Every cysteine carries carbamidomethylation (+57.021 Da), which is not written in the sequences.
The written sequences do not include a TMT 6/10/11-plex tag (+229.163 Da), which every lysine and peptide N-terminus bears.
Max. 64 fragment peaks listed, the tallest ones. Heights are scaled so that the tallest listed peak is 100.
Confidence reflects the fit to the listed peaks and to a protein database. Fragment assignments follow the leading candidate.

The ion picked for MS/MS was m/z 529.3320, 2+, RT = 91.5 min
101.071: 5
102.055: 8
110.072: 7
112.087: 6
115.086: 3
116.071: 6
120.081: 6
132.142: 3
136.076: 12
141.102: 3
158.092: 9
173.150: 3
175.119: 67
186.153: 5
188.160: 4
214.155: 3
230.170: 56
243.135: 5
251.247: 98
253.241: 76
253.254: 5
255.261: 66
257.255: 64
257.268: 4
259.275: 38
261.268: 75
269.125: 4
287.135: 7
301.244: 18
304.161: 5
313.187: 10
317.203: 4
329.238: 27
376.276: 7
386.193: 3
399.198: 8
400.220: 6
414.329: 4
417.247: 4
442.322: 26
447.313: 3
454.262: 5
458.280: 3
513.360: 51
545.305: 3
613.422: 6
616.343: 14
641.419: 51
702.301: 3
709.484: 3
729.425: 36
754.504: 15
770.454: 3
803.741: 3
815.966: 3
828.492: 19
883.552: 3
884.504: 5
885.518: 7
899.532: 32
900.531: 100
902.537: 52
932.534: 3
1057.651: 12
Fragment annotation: 175.119 is y1+ +R | 304.161 is y2+ +E | 417.247 is y3+ +L | 545.305 is y4+ +Q | 616.343 is y5+ +A | 729.425 is y6+ +I | 329.238 is b1+ +V | 442.322 is b2+ +I | 513.360 is b3+ +A | 641.419 is b4+ +Q | 754.504 is b5+ +L | 883.552 is b6+ +E | 158.092 is y1-NH3+ | 287.135 is y2-NH3+ | 400.220 is y3-NH3+ | 301.244 is a1+ | 414.329 is a2+ | 613.422 is a4+ | 1057.651 is prec+ | 313.187 is int. IAQ | 101.071 is imm Q | 102.055 is imm E | 112.087 is imm R-NH3 | 230.170 is intact tag
Proposed sequence: VIAQLER
P(correct): 99%
Molecular formula: C44[13C]4H85N12[15N]O13
Calculated mass: 1056.6494 Da
Error: +0.0 ppm
Explained intensity: 37%
From protein: VWFA domain-containing protein (MGAL_10B079265, A0A8B6FVB6)
Location: 918-924

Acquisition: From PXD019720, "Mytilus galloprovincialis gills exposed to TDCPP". The biological material was derived from Mytilus galloprovincialis. The sample: run type: fraction series; material: gills; mixed conditions: control, solvent control (acetone) and TDCPP 10 µg/L at 7 and 28 days; extract: high pH reversed-phase peptide fraction; fraction: fraction 4. Digestion enzyme: trypsin. Spectrometer: LTQ Orbitrap Elite.